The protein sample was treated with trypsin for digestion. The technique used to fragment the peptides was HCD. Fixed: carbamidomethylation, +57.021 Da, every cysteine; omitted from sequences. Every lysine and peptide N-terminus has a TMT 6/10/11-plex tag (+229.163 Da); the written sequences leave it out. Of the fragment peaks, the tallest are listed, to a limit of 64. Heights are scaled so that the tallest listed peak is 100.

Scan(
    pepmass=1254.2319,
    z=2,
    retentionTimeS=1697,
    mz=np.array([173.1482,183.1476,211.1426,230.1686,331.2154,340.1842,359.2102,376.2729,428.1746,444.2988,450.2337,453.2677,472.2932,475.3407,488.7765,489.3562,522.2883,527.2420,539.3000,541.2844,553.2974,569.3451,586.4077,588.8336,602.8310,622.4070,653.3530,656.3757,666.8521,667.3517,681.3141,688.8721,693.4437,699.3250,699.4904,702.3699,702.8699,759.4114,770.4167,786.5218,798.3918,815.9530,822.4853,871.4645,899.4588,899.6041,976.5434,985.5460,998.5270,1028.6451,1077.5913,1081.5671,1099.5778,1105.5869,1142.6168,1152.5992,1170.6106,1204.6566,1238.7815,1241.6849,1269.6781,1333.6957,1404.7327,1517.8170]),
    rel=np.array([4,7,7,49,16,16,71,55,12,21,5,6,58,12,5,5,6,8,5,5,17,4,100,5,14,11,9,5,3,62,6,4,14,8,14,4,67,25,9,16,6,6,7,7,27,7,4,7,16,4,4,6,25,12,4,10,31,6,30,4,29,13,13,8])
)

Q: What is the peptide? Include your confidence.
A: EIPSNEVTAVPLEISLPLK (99%)

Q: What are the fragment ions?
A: 183.1476 (IP-CO internal); 211.1426 (IP internal); 230.1686 (tag ion); 331.2154 (a1); 340.1842 (PLE internal); 359.2102 (b1); 376.2729 (y1); 428.1746 (PSNE internal); 444.2988 (a2); 453.2677 (PLEI internal); 472.2932 (b2); 489.3562 (y2); 527.2420 (PSNEV internal); 569.3451 (b3); 586.4077 (y3); 656.3757 (b4); 699.4904 (y4); 770.4167 (b5); 786.5218 (y5); 871.4645 (a6); 899.4588 (b6); 899.6041 (y6); 998.5270 (b7); 1028.6451 (y7); 1081.5671 (b8-H2O); 1099.5778 (b8); 1142.6168 (a9); 1152.5992 (b9-H2O); 1170.6106 (b9); 1238.7815 (y9); 1241.6849 (a10); 1269.6781 (b10)
Likely co-fragmented peptide: MKEEEVEALLAGQEDSNGCINYEAFVK, 3+, precursor 1254.30. Ions: 475.3407 (y2); 622.4070 (y3); 693.4437 (y4); 822.4853 (y5); 976.5434 (b4); 985.5460 (y6); 1105.5869 (b5); 1204.6566 (b6); 1333.6957 (b7); 1404.7327 (b8); 1517.8170 (b9)